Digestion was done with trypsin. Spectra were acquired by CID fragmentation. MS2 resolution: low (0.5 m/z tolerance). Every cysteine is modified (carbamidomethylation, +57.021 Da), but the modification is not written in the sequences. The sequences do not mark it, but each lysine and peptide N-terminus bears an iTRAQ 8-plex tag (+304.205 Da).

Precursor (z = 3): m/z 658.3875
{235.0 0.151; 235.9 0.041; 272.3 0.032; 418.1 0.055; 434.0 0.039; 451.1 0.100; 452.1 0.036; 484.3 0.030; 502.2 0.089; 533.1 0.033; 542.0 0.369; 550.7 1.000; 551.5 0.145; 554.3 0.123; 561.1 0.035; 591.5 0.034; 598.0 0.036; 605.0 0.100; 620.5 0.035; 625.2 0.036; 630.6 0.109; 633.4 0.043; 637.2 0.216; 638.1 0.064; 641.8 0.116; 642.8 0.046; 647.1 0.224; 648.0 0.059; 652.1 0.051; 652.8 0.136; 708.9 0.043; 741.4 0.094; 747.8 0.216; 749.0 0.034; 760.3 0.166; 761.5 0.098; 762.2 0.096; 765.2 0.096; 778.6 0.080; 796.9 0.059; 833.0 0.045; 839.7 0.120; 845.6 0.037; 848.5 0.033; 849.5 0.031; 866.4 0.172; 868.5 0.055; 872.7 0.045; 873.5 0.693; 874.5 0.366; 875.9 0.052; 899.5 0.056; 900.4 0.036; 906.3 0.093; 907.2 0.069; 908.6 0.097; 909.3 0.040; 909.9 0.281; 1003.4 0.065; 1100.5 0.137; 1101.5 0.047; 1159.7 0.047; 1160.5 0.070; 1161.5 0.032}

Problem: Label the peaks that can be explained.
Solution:
ion	m/z
y1	451.1
y2	637.2
y3	765.2
y4	866.4
y5	1003.4
y5++	502.2
y6	1100.5
y6++	550.7
y10++	778.6
b1	418.1
b3	647.1
b4	760.3
b5	873.5
b7++	554.3
b8++	605.0
y6-H2O++ or y6-NH3++	542.0
y1 M+1	452.1
y2 M+1	638.1
b3 M+1	648.0
b5 M+1	874.5
y6 M+1	1101.5

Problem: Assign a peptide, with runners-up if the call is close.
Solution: LNDLIPHTQWK
Conf.: 0.99